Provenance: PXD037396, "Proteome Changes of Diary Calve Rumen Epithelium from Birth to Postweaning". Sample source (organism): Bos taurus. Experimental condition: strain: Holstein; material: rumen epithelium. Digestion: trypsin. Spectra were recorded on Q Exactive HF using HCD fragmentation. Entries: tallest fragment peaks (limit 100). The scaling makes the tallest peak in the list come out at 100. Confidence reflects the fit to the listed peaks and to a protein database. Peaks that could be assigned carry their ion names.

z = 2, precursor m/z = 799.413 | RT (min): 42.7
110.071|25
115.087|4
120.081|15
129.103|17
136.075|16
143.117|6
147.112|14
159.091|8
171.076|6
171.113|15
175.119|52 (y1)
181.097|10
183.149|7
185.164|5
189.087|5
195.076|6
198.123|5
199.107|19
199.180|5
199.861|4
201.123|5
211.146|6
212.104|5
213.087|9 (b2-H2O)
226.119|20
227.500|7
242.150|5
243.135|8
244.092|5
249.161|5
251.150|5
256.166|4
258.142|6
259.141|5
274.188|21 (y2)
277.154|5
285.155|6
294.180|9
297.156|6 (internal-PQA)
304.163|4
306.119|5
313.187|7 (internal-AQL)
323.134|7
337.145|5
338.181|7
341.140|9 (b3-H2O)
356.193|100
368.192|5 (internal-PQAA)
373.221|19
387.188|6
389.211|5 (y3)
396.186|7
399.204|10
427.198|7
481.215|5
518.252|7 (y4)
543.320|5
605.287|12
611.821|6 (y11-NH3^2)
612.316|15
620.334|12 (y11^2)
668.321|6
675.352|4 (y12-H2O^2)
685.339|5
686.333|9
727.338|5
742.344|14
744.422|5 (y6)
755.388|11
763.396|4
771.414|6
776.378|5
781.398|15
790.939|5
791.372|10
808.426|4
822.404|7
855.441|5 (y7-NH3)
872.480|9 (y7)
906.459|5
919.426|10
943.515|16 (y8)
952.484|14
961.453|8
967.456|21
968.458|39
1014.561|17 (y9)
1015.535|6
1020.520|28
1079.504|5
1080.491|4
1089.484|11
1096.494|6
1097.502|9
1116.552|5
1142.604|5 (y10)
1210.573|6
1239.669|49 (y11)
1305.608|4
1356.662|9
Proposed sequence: ETQPQAAQLLEDVR (99%)
Molecular formula: C67H112N20O25
Monoisotopic mass: 1596.8107 Da
Bonds covered: 10 of 13
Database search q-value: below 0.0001
Taxon: Bos taurus